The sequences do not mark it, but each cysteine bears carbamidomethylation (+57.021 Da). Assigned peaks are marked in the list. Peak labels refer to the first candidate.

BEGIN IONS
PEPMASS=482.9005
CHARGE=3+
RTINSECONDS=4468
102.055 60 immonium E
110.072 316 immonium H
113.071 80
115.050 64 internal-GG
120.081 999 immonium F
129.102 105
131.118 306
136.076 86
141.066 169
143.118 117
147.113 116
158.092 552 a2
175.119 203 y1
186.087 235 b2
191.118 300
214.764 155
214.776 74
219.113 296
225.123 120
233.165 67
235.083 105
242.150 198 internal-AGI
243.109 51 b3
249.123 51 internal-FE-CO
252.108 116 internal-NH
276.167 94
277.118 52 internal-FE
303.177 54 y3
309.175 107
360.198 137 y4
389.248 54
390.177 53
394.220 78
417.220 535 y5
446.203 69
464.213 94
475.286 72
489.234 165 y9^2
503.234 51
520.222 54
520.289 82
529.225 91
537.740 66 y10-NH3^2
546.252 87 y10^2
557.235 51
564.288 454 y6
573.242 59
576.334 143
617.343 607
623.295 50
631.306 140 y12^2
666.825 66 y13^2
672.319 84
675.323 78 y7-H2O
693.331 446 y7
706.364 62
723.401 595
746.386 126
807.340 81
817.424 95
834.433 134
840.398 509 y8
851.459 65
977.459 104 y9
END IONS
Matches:
1. NAGINHFEFGGGAR, 99%
PTMs: none
Molecular formula: C63H91N21O19
Matched intensity: 53%
Bond coverage: 12 of 13
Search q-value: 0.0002
Order not fixed by the main ion series: G12-A13

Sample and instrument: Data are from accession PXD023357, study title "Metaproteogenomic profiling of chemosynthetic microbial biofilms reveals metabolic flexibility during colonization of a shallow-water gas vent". Recorded for this sample: organism: microbial mat metagenome (Epsilon- and Gammaproteobacteria); material: filamentous microbial biofilm; setting: shallow-water marine gas vent, about 3 m depth; extract: total protein, Laemmli buffer and urea, in-gel trypsin digest; method: label-free nanoLC-MS/MS, C18, Q Exactive HF, data-dependent acquisition. Digest: trypsin.